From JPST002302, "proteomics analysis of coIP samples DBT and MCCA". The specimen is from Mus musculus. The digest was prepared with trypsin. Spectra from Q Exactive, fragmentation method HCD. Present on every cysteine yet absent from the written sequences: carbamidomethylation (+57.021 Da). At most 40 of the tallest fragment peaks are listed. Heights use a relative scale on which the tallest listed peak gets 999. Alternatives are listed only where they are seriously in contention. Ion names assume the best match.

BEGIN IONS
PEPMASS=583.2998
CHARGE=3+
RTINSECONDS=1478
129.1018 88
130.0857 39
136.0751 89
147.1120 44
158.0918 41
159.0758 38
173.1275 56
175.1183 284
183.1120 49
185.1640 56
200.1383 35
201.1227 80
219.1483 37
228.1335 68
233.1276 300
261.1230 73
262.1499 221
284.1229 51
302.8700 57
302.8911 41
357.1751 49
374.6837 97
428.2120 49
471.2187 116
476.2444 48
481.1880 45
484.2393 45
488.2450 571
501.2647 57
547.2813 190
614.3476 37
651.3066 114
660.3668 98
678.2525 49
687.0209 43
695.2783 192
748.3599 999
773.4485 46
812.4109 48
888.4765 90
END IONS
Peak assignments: 175.1183 -> y1, 488.2450 -> y4, 651.3066 -> y5, 748.3599 -> y6, 374.6837 -> y6^2, 201.1227 -> b2, 501.2647 -> b5, 614.3476 -> b6, 158.0918 -> y1-NH3, 471.2187 -> y4-NH3, 183.1120 -> b2-H2O, 484.2393 -> b5-NH3, 812.4109 -> b8-H2O, 173.1275 -> a2, 159.0758 -> SA internal, 200.1383 -> NL-CO internal, 228.1335 -> NL internal, 233.1276 -> PY-CO internal, 261.1230 -> PY internal, 357.1751 -> NLE internal, 136.0751 -> Imm-Y
Suggested sequence: LSSVNLESAVPYPTDR [0.90]
PTMs: none | Calculated mass: 1746.8788 Da | Error: -0.7 ppm | Matched intensity: 69% | Bonds covered: 7 of 15 | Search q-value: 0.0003 | Protein: Laminin subunit alpha-2 (Lama2, Q60675) | Species: Mus musculus | Neutral mass: 1746.878 Da
Likely co-fragmented peptide: YVM(ox)GNNPADLLAVDSR (3+, m/z 584.28): 262.1499 -> y2, 476.2444 -> y4, 547.2813 -> y5, 660.3668 -> y6, 695.2783 -> b6, 773.4485 -> y7, 888.4765 -> y8